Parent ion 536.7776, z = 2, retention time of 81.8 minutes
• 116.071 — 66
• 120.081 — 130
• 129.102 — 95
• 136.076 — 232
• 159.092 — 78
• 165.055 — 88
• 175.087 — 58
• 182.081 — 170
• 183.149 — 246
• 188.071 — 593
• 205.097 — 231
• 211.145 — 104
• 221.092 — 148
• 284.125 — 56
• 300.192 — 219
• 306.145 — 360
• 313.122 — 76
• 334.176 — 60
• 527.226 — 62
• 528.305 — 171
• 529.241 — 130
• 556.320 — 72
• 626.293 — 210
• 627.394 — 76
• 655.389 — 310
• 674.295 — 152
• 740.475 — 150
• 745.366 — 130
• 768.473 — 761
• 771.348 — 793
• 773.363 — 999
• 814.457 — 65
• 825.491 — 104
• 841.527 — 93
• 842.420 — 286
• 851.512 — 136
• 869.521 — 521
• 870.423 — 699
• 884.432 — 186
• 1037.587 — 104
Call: FPHYEVPLA
Posterior probability: 0.99
Chemical formula: C53H73N11O13 | Precursor mass error: +1.6 ppm | Intensity explained: 37% | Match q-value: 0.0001 | Source protein: Calmin (CLMN, Q96JQ2) | Species: Homo sapiens | Residues whose order the peaks leave open: F1-Y4, L8-A9
Marked peaks:
120.081 → F immonium
136.076 → Y immonium
300.192 → y(3)
527.226 → PHYE internal
528.305 → y(5)
529.241 → HYEV internal
626.293 → PHYEV internal
674.295 → b(5)
745.366 → a(6)
773.363 → b(6)
842.420 → a(7)
870.423 → b(7)

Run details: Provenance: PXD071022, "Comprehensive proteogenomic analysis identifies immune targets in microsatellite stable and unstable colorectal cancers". The sample analysed here came from Homo sapiens. Conditions of this sample: material: primary tumor tissue (colon); clinical group: colorectal adenocarcinoma; extract: HLA class I peptides (W6/32 immunoprecipitation). No protease was used to prepare these peptides. Measurements were performed with Orbitrap Ascend as the instrument.